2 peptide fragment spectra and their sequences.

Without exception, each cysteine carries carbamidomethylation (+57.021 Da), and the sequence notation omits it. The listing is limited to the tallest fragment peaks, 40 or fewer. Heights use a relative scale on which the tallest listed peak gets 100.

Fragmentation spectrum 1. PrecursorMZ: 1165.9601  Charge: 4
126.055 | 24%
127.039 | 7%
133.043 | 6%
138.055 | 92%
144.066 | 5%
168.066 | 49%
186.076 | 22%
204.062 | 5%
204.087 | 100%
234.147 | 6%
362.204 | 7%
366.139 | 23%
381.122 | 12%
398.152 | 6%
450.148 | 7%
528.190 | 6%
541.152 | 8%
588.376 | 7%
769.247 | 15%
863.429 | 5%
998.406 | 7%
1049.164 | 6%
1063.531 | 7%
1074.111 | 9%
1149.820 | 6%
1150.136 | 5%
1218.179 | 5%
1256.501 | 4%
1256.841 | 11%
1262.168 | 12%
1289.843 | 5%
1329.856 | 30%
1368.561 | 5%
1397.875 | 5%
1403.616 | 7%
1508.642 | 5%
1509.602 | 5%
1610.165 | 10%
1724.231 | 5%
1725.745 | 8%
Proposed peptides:
1. YGCCPMPNATCCSDHLHCCPQDTVCDLIQSK, glycosylated (about 876 Da of glycan, composition uncertain) (90%)
Peak annotations: [(133.043, "imm(C(cam))"), (138.055, "HexNAc fragment"), (144.066, "HexNAc fragment"), (168.066, "HexNAc-2H2O"), (186.076, "HexNAc-H2O"), (204.087, "HexNAc"), (234.147, "y(2)"), (362.204, "y(3)"), (366.139, "HexHexNAc"), (381.122, "b(3)"), (528.190, "Hex2HexNAc"), (541.152, "b(4)"), (588.376, "y(5)"), (769.247, "b(6)"), (863.429, "y(7)"), (1063.531, "y(9)"), (1262.168, "Y0 3+"), (1329.856, "Y1 3+"), (1508.642, "y(25) 2+")]

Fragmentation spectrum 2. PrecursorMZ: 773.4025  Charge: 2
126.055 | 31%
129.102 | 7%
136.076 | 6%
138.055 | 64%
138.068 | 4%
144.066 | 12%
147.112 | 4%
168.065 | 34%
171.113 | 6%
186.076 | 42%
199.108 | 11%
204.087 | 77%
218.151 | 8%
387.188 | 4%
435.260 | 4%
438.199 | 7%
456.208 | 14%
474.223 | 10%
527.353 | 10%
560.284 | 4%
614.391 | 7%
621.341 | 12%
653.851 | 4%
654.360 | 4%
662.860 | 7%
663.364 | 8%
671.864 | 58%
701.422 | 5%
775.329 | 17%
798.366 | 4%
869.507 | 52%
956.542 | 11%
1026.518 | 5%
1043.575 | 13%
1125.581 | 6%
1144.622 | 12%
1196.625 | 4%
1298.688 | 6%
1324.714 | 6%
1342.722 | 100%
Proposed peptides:
1. TPTSSPASSPLVAK + O-linked sugar of composition HexNAc1 (+203.079 Da) (site open) (90%)
Peak annotations: [(129.102, "y(1)-H2O"), (138.055, "HexNAc fragment"), (144.066, "HexNAc fragment"), (147.112, "y(1)"), (168.065, "HexNAc-2H2O"), (171.113, "a(2)"), (186.076, "HexNAc-H2O"), (199.108, "b(2)"), (204.087, "HexNAc"), (218.151, "y(2)"), (387.188, "b(4)"), (435.260, "y(9) 2+"), (456.208, "b(5)-H2O"), (474.223, "b(5)"), (527.353, "y(5)"), (614.391, "y(6)"), (621.341, "y(13) 2+"), (671.864, "Y0 2+"), (701.422, "y(7)"), (798.366, "b(9)-H2O"), (869.507, "y(9)"), (956.542, "y(10)"), (1026.518, "b(11)"), (1043.575, "y(11)"), (1125.581, "b(12)"), (1144.622, "y(12)"), (1196.625, "b(13)"), (1342.722, "Y0")]

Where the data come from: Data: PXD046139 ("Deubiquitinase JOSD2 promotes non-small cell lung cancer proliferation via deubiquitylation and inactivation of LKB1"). The sample originates from Homo sapiens. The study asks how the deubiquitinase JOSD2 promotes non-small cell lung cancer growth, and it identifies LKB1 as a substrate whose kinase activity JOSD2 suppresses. Experimental condition: material: cell lysate affinity pull-down. The peptides come from proteins digested with trypsin. These are HCD spectra acquired on Q Exactive Plus.